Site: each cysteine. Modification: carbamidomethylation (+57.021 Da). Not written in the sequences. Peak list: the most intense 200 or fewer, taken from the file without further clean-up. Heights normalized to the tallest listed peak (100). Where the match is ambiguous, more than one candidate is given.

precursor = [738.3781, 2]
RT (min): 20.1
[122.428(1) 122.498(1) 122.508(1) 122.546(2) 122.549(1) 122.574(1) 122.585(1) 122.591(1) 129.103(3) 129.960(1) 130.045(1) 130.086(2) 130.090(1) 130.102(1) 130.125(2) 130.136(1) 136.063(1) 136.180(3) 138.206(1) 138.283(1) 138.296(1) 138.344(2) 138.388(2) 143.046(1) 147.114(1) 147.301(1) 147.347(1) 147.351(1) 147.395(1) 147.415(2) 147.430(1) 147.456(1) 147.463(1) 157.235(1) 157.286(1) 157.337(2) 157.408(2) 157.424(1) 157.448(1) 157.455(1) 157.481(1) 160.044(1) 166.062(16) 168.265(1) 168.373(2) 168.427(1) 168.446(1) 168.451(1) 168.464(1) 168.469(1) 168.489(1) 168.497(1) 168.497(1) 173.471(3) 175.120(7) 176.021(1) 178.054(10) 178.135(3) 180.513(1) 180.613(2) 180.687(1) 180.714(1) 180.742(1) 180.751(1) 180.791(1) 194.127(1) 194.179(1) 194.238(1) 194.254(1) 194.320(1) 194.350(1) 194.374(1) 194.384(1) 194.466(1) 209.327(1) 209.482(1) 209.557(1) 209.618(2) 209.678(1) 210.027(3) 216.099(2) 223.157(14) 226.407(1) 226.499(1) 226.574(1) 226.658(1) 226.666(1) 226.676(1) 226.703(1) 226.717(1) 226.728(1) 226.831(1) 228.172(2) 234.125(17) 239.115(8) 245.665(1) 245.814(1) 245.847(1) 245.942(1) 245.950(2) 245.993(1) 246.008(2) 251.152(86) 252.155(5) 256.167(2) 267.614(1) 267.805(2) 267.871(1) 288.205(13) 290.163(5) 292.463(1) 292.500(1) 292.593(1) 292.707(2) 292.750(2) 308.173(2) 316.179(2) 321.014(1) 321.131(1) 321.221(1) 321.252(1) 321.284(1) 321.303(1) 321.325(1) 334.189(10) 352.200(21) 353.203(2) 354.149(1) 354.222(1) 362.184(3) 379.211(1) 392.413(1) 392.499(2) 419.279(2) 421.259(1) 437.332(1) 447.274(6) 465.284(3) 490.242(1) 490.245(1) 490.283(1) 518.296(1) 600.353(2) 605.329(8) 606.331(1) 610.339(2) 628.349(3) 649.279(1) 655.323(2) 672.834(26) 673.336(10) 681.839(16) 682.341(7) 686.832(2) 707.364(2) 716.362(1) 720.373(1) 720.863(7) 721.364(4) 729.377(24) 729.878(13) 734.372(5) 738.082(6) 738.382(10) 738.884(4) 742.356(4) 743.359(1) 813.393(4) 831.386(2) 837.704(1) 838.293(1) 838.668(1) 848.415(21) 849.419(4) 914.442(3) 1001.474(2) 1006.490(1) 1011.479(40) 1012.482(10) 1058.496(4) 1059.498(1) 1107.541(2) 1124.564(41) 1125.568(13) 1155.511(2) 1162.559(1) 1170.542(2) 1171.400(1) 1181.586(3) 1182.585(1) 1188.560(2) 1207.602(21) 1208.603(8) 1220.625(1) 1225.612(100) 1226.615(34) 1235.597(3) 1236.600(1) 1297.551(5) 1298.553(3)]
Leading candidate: LHTLYNESTEIR (confidence 0.99)
Elemental formula: C64H102N18O22
Calculated mass: 1474.7416 Da
Explained intensity: 67%
Backbone bonds with an ion: 10 of 11
From protein: Malto-oligosyltrehalose synthase (treY, Q1Q1C4)
Species: Kuenenia stuttgartiensis
Neutral mass: 1474.742 Da
Peak annotations: y1 at 175.120, a2 at 223.157, int(HT) at 239.115, b2 at 251.152, b2 isotope at 252.155, y2 at 288.205, b3-H2O at 334.189, b3 at 352.200, b3 isotope at 353.203, b4-H2O at 447.274, b4 at 465.284, y4 at 518.296, a5 at 600.353, y5 at 605.329, y5 isotope at 606.331, b5-H2O at 610.339, b5 at 628.349, y11-H2O^2 at 672.834, y11-H2O^2 isotope at 673.336, y11^2 at 681.839, y11^2 isotope at 682.341, y6-H2O at 716.362, precursor-H2O^2 at 729.377, precursor-H2O^2 isotope at 729.878, y6 at 734.372, precursor^2 at 738.382, precursor^2 isotope at 738.884, y7-NH3 at 831.386, y7 at 848.415, y7 isotope at 849.419, y8 at 1011.479, y8 isotope at 1012.482, y9-NH3 at 1107.541, y9 at 1124.564, y9 isotope at 1125.568, b10-H2O at 1170.542, b10 at 1188.560, y10-H2O at 1207.602, y10-H2O isotope at 1208.603, y10 at 1225.612, y10 isotope at 1226.615

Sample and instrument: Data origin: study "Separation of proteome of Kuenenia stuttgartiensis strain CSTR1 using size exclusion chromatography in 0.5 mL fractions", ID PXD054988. Species of origin: Candidatus Kuenenia stuttgartensis. Sample details: run type: fraction series; strain: CSTR1; material: cell extract; extract: size exclusion fraction F4 (0.5 mL); fraction: F4. Digestion enzyme: trypsin. The peptide ions were fragmented by HCD; the mass spectrometer was Orbitrap Fusion.